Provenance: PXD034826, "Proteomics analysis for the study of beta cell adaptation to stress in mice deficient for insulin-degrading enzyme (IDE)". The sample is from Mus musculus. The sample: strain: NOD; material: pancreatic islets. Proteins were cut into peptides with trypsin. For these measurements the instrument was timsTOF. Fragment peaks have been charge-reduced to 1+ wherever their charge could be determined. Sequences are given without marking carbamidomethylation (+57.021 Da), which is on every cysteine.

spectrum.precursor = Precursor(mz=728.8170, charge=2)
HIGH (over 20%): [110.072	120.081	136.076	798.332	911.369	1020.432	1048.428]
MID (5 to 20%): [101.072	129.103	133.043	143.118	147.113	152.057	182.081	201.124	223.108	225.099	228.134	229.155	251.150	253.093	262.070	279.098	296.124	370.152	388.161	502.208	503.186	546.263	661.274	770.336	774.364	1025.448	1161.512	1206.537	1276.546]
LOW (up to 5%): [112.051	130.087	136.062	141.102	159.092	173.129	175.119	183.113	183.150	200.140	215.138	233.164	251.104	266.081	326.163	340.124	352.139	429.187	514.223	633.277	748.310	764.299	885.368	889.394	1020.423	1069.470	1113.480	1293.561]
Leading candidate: YSHDFNFHINY - 0.99
Modified residues: none
Molecular formula: C69H85N17O19
Calculated mass: 1455.6208 Da
Bonds covered: 9 of 10
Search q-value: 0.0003
Source protein: Hypoxia up-regulated protein 1 (Hyou1, Q9JKR6)
Residues: 487-497
Measured neutral mass: 1455.619 Da
Peak labels:
110.072,imm H
120.081,imm F
136.076,imm Y
182.081,y(1)
200.140,IN-CO internal
223.108,a(2)
225.099,SH internal
228.134,IN internal
251.104,b(2)
251.150,HI internal
253.093,HD internal
279.098,y(2)-NH3
296.124,y(2)
340.124,SHD internal
370.152,b(3)-H2O
388.161,b(3)
503.186,b(4)
546.263,y(4)
764.299,b(6)
911.369,b(7)
1020.432,a(8)
1048.428,b(8)
1069.470,y(8)
1161.512,b(9)
1206.537,y(9)
1276.546,y(10)-NH3
1293.561,y(10)